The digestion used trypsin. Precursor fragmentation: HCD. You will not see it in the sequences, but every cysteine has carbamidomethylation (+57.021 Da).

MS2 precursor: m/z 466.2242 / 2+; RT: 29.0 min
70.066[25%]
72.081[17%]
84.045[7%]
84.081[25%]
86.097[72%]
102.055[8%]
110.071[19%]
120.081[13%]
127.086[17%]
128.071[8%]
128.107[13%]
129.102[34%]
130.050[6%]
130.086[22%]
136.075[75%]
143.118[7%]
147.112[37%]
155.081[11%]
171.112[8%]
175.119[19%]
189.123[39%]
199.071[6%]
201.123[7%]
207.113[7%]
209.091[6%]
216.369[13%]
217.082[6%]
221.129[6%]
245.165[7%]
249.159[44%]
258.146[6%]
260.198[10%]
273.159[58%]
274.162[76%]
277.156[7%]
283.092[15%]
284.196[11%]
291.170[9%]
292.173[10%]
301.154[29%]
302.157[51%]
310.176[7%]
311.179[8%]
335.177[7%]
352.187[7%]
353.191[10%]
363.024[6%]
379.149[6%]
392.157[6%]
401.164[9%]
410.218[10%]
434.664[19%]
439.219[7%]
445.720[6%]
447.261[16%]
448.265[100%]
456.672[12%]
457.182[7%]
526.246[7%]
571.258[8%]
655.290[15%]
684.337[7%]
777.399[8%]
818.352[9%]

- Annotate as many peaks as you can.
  {"y1": 147.112, "y3": 439.219, "y4": 526.246, "y5": 655.290, "y6": 818.352, "b2": 277.156, "y1-H2O": 129.102, "y1-NH3": 130.086, "y2-H2O": 258.146, "y6-NH3^2+": 401.164, "a2": 249.159, "Imm-E-H2O": 84.045, "Imm-K-NH3": 84.081, "Imm-L/I": 86.097, "Imm-E": 102.055, "Imm-Y": 136.075}

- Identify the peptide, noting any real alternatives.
  LYESYEK (99%)

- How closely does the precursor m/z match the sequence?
  Compared with the calculated m/z (466.2240), the error amounts to +0.4 ppm.

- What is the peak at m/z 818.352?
  The peak at m/z 818.352 is assigned to y6, which represents the last 6 residues (YESYEK), charge 1+.

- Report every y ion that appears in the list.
  y1, y3, y4, y5 and y6.